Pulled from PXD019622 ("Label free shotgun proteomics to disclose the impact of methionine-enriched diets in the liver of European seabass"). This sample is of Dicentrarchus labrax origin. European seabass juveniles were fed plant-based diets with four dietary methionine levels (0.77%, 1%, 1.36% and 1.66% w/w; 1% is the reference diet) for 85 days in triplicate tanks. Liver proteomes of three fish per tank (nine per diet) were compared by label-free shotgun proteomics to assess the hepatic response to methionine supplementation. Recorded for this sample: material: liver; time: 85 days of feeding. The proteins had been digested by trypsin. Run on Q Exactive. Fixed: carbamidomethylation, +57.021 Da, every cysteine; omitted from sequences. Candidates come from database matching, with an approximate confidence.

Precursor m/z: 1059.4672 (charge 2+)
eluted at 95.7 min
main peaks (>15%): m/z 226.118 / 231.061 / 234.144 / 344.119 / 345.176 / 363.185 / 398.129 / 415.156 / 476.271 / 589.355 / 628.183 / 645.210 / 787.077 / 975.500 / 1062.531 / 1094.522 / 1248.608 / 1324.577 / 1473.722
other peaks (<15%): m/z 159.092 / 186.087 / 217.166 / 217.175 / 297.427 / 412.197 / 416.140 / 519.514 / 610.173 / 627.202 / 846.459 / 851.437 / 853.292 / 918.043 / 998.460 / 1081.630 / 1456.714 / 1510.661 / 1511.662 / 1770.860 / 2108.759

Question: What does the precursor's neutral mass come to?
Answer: 2116.920 Da, where the mass equals 2 times (m/z − 1.00728).

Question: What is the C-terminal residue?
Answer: Lysine (K).

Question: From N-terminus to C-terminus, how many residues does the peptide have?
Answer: Its length is 18 residues.

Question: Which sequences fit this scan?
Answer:
  DDANNDPQWSEEQLLESK (very high, 99%)

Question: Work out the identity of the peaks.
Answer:
159.092: imm(W)
186.087: internal-AN
226.118: internal-PQ
231.061: b2
234.144: y2
344.119: internal-NND
345.176: y3-H2O
363.185: y3
398.129: b4-H2O
412.197: internal-PQW
415.156: internal-DANN
416.140: b4
476.271: y4
589.355: y5
627.202: b6-H2O
628.183: b6-NH3
645.210: b6
846.459: y7
853.292: b8-NH3
975.500: y8
1062.531: y9
1248.608: y10
1473.722: y12

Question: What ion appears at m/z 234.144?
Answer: m/z 234.144 is assigned as y2, that is, the last 2 residues (SK), charge 1+.

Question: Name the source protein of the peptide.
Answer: PurE domain-containing protein (paics, A0A8C4F1X2), residues 732 to 749.

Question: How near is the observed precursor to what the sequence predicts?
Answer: Using the theoretical m/z of 1059.4665, one obtains an error of +0.6 ppm.